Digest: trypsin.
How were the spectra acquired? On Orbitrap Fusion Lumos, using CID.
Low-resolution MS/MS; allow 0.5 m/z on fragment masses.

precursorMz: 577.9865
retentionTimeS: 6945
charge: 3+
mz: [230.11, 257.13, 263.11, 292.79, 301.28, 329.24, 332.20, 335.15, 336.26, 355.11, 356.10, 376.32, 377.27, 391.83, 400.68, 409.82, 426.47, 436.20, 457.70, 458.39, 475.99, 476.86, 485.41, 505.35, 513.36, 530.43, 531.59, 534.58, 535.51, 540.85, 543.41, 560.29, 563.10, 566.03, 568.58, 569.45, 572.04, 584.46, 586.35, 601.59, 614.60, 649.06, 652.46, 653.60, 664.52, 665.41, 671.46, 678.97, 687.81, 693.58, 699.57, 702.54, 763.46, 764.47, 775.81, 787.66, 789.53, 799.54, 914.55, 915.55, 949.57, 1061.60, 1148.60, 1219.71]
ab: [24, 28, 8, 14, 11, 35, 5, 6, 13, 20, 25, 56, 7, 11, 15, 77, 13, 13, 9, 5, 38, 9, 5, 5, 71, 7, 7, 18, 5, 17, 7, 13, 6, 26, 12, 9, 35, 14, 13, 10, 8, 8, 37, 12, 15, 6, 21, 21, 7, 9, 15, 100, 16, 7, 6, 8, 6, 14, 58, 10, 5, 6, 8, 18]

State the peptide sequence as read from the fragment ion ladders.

The 3+ precursor ion, m/z 577.9865, has neutral mass 1730.938 Da.

y series, C-terminal residue first, counted from water plus a proton (19.018):
y1 376.32: +357.30 = K(+229.16)
y2 513.36: +137.04 = H
y3 584.46: +71.10 = A
y4 671.46: +87.00 = S
Remaining mass between the last y ion and MH+: 1060.48 = a gap that this step does not resolve

b fragments, read from the N-terminus, starting with one proton (1.007):
b1 329.24: +328.23 = V with the terminal +229.16
b2 426.47: +97.23 = P
b4 652.46: +225.99 = a gap that could be E + P, or L/I + L/I
b5 799.54: +147.08 = F
b6 914.55: +115.01 = D
b7 1061.60: +147.05 = F
b8 1148.60: +87.00 = S
b9 1219.71: +71.11 = A
Between the last b ion and the whole peptide (MH+ - H2O): 494.22 = a gap that could be H + K(+229.16)

Reading, N- to C-terminus: [TMT6plex]-VP<225.99>FDFSAHK[TMT6plex] (unresolved stretches are given as masses).

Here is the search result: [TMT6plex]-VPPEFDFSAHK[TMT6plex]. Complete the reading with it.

PE accounts for the 225.99 gap (calc. 226.095).
Its calculated mass is 1730.940 Da, and the precursor gives 1730.938.

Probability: 99%
Peak assignments:
y10++: 702.54
y5++: 409.82
y2: 513.36
b6: 914.55
y1: 376.32
b4: 652.46
precursor-H2O+++: 572.04
b1: 329.24
y2++: 257.13
b8-H2O++: 566.03
b10++: 678.97
y4: 671.46
b9: 1219.71
y7++: 540.85
b5++ or y5-H2O++: 400.68
y3++: 292.79
b5: 799.54
y3: 584.46
y4++: 336.26
b2: 426.47
b4 iso1: 653.60
a1: 301.28
b9-H2O++: 601.59
b6 iso1: 915.55
b6++: 457.70
y10-H2O++: 693.58
b8: 1148.60
y1 iso1: 377.27
b7: 1061.60
b3-H2O: 505.35